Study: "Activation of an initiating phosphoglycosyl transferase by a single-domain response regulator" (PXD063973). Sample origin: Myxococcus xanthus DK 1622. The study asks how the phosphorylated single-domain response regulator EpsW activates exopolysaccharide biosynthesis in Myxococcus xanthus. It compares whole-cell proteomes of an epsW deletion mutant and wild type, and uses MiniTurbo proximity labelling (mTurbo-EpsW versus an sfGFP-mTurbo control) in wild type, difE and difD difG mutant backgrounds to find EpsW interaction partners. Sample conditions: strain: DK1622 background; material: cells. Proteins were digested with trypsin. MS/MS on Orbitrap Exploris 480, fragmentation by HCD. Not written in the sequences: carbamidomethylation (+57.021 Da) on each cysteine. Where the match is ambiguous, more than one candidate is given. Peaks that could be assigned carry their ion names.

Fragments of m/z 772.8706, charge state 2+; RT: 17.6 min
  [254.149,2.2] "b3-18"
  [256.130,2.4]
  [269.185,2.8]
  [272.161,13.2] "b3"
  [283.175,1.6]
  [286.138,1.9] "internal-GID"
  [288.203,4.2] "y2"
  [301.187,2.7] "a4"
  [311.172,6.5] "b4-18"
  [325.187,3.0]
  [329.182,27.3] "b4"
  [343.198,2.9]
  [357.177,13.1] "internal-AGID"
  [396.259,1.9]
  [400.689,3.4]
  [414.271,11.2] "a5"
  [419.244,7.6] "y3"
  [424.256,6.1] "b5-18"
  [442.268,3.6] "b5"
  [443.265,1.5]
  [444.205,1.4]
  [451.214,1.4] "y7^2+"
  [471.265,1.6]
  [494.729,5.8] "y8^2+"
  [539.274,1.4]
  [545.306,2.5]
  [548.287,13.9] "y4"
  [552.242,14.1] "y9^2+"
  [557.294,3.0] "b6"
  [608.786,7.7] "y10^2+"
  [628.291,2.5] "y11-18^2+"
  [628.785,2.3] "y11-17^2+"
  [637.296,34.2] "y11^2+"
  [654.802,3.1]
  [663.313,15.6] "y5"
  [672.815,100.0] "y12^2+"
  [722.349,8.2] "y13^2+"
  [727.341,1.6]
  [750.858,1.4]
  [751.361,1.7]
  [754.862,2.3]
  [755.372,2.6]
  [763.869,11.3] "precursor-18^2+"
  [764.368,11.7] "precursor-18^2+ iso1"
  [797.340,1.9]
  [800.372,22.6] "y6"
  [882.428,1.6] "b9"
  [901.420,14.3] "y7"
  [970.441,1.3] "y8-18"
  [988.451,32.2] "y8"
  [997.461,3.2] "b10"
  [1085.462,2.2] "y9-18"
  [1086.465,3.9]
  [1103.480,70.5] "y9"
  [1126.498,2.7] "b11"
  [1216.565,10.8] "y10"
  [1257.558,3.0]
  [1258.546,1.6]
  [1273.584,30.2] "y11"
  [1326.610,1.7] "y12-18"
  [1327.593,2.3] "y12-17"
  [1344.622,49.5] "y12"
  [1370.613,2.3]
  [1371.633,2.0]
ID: TVAGIDSTHDEMLR, high
Formula: C63H105N19O24S; Calculated monoisotopic mass: 1543.7301 Da; Precursor mass error: -2.2 ppm; Matched intensity: 91%; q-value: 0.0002; Source protein: PspA/IM30 family protein (MXAN_5703, Q1D0I2); Location: 158-171; Taxon: Myxococcus xanthus; Precursor neutral mass: 1543.727 Da; Peptide ends: one end was not made by the enzyme; Residues the ladder does not order: L13-R14